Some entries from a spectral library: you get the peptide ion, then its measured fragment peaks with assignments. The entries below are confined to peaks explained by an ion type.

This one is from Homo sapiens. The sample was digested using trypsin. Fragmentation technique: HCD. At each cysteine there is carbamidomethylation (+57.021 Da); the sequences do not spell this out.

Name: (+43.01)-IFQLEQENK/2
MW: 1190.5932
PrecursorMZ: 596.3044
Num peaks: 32
120.081 41 Imm-F
129.102 100 a1
130.086 4 y1-NH3
147.113 14 y1
157.097 29 b1
225.123 5 int. LE-H2O
240.098 12 int. EQ-H2O
243.134 6 int. LE
244.129 5 y2-NH3
258.109 12 int. EQ
261.156 20 y2
276.134 46 int. FQ
304.165 11 b2
371.192 9 int. QLE
372.188 15 y3-H2O
373.171 7 y3-NH3
389.218 13 int. FQL
390.198 12 y3
432.224 8 b3
435.718 9 y7-H2O 2+
500.244 12 y4-H2O
501.230 24 y4-NH3
518.257 22 y4
629.288 13 y5-H2O
630.273 4 y5-NH3
647.299 30 y5
743.359 6 y6-NH3
760.383 41 y6
870.433 4 y7-H2O
871.415 25 y7-NH3
888.444 12 y7
1035.510 24 y8
Assignment confidence: 99%

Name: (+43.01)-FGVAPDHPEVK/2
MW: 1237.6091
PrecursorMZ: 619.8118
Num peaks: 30
120.081 21 Imm-F
129.102 14 y1-H2O
130.087 6 y1-NH3
147.112 10 y1
157.097 5 int. GV
163.086 19 a1
191.081 16 b1
228.134 6 int. GVA
246.181 12 y2
248.103 61 b2
319.176 27 a3
326.170 3 int. PEV
347.170 37 b3
350.144 5 int. PDH
411.212 20 y7 2+
418.207 5 b4
421.180 3 int. APDH
446.728 20 y8 2+
472.276 45 y4
524.773 7 y10 2+
576.243 5 int. PDHPE
591.326 11 y5-H2O
609.336 27 y5
724.356 9 y6
803.399 8 y7-H2O
821.415 100 y7
874.442 9 y8-H2O
892.452 73 y8
991.515 7 y9
1048.543 25 y10
Assignment confidence: 99%

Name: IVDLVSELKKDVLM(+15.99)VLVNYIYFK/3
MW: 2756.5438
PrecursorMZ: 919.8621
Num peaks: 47
120.082 5 Imm-F
129.103 15 y1-H2O
130.087 6 y1-NH3
136.077 11 Imm-Y
147.114 11 y1
185.166 46 a2
201.125 9 int. DL-CO
213.161 32 b2
229.120 12 int. DL
294.183 22 y2
328.189 100 b3
360.196 6 int. VLM(+15.99)
377.185 5 int. VNY
391.201 7 int. NYI
413.279 19 a4
427.258 11 int. VDLV
441.274 32 b4
457.247 31 y3
490.270 4 int. LVNY
540.344 9 b5
570.330 11 y4
733.397 6 y5
756.419 5 b7
800.460 12 b14 2+
847.440 22 y6
849.992 7 b15 2+
880.990 4 y14 2+
881.493 7 y14 2+ iso1
882.172 5 y22 3+
898.533 5 precursor-CH4SO 3+
945.043 8 y15 2+
946.511 32 y7
1001.578 8 y16 2+
1013.103 7 b18 2+
1059.594 32 y8
1066.110 6 y17 2+
1077.626 11 y18-CH4SO 2+
1094.634 7 b19 2+
1109.624 39 y18 2+
1158.661 22 y9
1215.695 4 y20 2+
1240.725 6 b11
1241.214 10 y21-CH4SO 2+
1241.708 24 y10-CH4SO
1273.216 19 y21 2+
1305.703 9 y10
1418.786 6 y11
Assignment confidence: 99%

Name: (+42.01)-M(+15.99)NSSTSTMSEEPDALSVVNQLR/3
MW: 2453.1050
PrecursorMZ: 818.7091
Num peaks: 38
190.053 59 b1
199.071 4 int. SE-H2O
202.082 10 int. NS
213.086 22 int. PD
217.082 7 int. SE
259.092 4 int. EE
284.124 26 int. PDA
288.202 9 y2
304.095 16 b2
346.124 8 int. SEE
363.132 7 a3
373.116 6 b3-H2O
391.127 40 b3
397.208 9 int. PDAL
416.262 6 y3
460.148 13 b4-H2O
478.158 5 b4
484.236 4 int. PDALS
530.304 33 y4
561.197 22 b5-H2O
579.206 10 b5
606.340 27 y11 2+
629.375 60 y5
648.226 8 b6-H2O
728.440 33 y6
749.275 10 b7-H2O
798.448 6 y7-NH3
815.471 100 y7
880.316 10 b8-H2O
928.556 31 y8
999.592 15 y9
1023.497 6 y19-H2O 2+
1114.620 11 y10
1194.656 4 y11-NH3
1211.672 81 y11
1340.716 12 y12
1469.758 4 y13
1556.790 10 y14
Assignment confidence: 99%

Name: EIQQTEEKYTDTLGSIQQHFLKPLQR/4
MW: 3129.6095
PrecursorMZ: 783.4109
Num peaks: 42
136.076 25 Imm-Y
175.120 24 y1
215.139 67 a2
225.124 16 b2-H2O
231.098 8 int. TE
242.150 12 int. IQ
243.134 13 b2
257.125 17 int. QQ
353.183 33 b3-H2O
370.209 6 int. IQQ
421.206 6 int. EKY
481.242 6 b4-H2O
513.316 82 y4
519.818 15 y8 2+
582.288 6 b5-H2O
639.363 15 y10-NH3 2+
641.411 35 y5
647.873 6 y10 2+
648.374 8 y10 2+ iso1
704.416 16 y11 2+
747.931 12 y12 2+
748.435 12 y12 2+ iso1
754.494 27 y6
758.421 10 y19 3+
767.929 9 y13-NH3 2+
776.443 100 y13 2+
832.985 27 y14 2+
878.131 10 y22 3+
883.509 23 y15 2+
901.565 37 y7
920.813 10 y23 3+
932.508 7 y16-NH3 2+
941.023 24 y16 2+
982.540 8 y17-H2O 2+
991.547 23 y17 2+
1038.621 37 y8
1073.079 20 y18 2+
1137.122 8 y19 2+
1149.659 7 y9-NH3
1166.681 19 y9
1294.733 16 y10
1551.869 8 y13
Assignment confidence: 99%

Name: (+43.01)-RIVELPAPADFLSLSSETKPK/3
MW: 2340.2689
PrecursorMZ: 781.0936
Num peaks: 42
120.081 37 Imm-F
129.102 60 y1-H2O
141.103 9 int. PA-CO
147.113 14 y1
169.098 8 int. PA
173.129 11 int. LS-CO
201.124 12 int. LS
226.156 6 y2-H2O
229.119 6 int. VE
230.150 16 int. TK
240.134 8 int. APA
244.166 25 y2
263.103 8 int. DF
284.125 59 int. PAD
340.188 7 int. ELP
355.162 7 int. APAD
372.261 9 y3
376.228 8 b6 2+
405.162 10 int. SSET
431.191 9 int. PADF
452.214 12 int. PAPAD
473.309 10 y4
524.284 7 b4-NH3
541.310 24 b4
626.398 7 a5
654.394 58 b5
689.386 13 y6
776.415 30 y7
794.488 28 a7
805.458 11 b7-NH3
822.484 100 b7
889.496 16 y8
976.532 50 y9
990.576 8 b9
1088.576 12 b10-NH3
1089.618 23 y10
1105.602 68 b10
1236.690 8 y11
1252.675 13 b11
1351.714 9 y12
1422.753 6 y13
1434.782 8 b13-H2O
Assignment confidence: 99%